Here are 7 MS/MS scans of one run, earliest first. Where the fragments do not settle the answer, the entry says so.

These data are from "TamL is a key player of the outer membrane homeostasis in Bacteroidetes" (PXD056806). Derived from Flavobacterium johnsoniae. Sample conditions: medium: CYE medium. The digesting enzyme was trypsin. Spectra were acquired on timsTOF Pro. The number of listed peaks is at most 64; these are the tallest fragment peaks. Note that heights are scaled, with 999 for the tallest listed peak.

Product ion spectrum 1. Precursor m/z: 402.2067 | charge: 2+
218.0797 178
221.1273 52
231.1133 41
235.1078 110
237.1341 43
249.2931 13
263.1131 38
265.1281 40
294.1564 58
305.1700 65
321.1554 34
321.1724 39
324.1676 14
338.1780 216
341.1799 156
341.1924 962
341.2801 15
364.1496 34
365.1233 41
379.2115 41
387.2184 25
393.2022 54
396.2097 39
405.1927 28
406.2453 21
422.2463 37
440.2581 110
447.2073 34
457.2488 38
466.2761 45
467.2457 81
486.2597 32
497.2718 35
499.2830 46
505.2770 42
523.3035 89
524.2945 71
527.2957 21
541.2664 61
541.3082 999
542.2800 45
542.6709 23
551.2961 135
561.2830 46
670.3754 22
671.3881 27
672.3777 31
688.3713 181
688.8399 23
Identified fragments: nothing assigned
Leading candidate: no confident match

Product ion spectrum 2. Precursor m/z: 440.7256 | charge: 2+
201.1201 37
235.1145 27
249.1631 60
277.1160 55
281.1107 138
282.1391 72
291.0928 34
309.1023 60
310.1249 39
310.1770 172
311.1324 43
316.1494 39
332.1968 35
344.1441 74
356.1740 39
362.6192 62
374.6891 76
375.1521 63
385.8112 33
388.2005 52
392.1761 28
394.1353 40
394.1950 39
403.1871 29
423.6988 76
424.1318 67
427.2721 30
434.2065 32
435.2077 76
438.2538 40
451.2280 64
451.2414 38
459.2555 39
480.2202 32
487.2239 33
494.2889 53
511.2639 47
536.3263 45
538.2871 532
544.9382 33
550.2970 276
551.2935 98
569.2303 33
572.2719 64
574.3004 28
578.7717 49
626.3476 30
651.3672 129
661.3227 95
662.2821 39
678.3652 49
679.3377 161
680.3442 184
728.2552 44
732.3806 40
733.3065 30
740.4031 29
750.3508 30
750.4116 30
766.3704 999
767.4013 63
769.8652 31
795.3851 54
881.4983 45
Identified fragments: nothing assigned
Leading candidate: not identified

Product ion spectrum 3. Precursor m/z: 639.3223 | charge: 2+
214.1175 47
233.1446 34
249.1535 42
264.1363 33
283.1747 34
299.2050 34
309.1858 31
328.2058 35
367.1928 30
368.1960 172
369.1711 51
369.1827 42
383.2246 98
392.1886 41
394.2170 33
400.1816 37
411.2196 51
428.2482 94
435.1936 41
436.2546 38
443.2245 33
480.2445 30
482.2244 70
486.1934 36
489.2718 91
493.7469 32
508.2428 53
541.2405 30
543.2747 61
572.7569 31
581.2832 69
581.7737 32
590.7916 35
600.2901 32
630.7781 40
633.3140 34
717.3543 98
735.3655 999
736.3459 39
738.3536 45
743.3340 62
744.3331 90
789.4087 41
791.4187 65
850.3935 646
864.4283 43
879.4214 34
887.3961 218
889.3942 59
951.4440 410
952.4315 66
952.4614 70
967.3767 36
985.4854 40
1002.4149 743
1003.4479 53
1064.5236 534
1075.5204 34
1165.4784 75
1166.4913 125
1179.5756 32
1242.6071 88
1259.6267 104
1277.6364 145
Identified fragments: nothing assigned
Leading candidate: not identified

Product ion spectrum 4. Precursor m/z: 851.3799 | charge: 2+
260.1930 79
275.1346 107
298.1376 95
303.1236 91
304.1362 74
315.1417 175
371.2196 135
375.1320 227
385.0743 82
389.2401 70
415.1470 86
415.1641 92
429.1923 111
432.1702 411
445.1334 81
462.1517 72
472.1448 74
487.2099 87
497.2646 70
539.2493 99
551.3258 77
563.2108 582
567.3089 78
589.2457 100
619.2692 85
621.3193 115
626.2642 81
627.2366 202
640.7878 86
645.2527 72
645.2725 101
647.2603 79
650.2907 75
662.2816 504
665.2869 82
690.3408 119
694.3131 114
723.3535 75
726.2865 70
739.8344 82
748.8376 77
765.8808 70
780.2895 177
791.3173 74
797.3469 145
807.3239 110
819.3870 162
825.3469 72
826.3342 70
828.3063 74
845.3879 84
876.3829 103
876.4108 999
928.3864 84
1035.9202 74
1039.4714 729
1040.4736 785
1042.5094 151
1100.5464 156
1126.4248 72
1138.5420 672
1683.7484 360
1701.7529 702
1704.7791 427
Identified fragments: nothing assigned
Leading candidate: no peptide assigned
Part of the spectrum fits: TSNEMVYGEDWEIK, 2+, precursor 850.88. Ions: 389.24: y3 | 432.17: b4 | 563.21: b5 | 662.28: b6 | 690.34: y5 | 819.39: y6 | 825.35: b7 | 876.41: y7 | 1039.47: y8 | 1138.54: y9

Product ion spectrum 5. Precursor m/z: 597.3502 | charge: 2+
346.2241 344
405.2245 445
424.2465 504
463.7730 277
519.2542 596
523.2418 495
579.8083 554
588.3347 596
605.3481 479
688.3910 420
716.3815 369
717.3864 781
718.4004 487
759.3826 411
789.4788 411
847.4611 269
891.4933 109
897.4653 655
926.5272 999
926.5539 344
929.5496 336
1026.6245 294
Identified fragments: nothing assigned
Leading candidate: not identified

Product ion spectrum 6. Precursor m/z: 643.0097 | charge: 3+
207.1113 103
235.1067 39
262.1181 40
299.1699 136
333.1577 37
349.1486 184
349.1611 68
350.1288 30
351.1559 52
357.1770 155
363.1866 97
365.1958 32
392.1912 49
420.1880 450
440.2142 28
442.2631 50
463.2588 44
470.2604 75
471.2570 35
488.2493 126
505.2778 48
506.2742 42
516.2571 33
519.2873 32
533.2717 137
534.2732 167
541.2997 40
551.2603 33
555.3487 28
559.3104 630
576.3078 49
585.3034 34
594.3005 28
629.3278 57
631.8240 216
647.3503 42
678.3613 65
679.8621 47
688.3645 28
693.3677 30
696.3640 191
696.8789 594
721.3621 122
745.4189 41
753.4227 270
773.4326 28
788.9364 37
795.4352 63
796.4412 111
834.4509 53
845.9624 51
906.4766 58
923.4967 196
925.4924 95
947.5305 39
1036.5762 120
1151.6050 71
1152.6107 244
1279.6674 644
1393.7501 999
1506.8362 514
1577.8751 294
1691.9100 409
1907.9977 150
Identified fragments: nothing assigned
Leading candidate: no reliable match
Part of the spectrum fits: SFNAILQDIQVHPVTDK, 3+, precursor 642.34. Ions: 235.11: b2 | 349.15: b3 | 363.19: y3 | 420.19: b4 | 533.27: b5 | 559.31: y5 | 696.36: y6 | 795.44: y7 | 923.50: y8 | 1036.58: y9 | 1151.61: y10 | 1279.67: y11

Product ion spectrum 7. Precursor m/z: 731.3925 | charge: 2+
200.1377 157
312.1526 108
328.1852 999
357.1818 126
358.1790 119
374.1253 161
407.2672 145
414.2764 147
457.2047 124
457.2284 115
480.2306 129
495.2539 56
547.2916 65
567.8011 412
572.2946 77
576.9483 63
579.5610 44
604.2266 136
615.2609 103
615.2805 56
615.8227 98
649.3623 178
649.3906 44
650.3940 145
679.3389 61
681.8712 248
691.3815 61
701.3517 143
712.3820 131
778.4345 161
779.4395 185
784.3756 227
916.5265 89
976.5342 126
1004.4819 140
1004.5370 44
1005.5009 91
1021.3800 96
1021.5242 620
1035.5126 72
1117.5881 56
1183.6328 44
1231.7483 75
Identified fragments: nothing assigned
Leading candidate: unidentified